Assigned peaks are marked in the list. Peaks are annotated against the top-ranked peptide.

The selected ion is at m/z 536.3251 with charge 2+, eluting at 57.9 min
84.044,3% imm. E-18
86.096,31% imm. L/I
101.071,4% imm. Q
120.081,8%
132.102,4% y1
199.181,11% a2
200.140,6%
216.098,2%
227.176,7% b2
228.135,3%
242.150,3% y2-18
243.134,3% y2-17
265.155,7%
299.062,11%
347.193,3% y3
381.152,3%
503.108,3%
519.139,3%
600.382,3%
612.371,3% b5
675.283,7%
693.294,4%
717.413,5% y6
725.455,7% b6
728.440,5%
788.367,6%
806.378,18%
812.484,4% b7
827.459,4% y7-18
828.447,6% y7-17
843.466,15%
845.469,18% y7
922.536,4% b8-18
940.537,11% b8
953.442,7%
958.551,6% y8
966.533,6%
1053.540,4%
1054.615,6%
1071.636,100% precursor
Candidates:
1. ILQKELSQL (high, 99%)
Monoisotopic mass: 1070.6336 Da; Bonds covered: 7 of 8; Protein's organism: Homo sapiens; Measured neutral mass: 1070.636 Da
Probably mixed in: HQDPQSIFV, charge 2, m/z 535.77; its peaks: 265.155 [y2], 381.152 [b3], 693.294 [b6], 806.378 [b7], 953.442 [b8]

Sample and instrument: The material is from Homo sapiens. The peptides were measured without protease digestion. Mass spectrometer used: Orbitrap Fusion.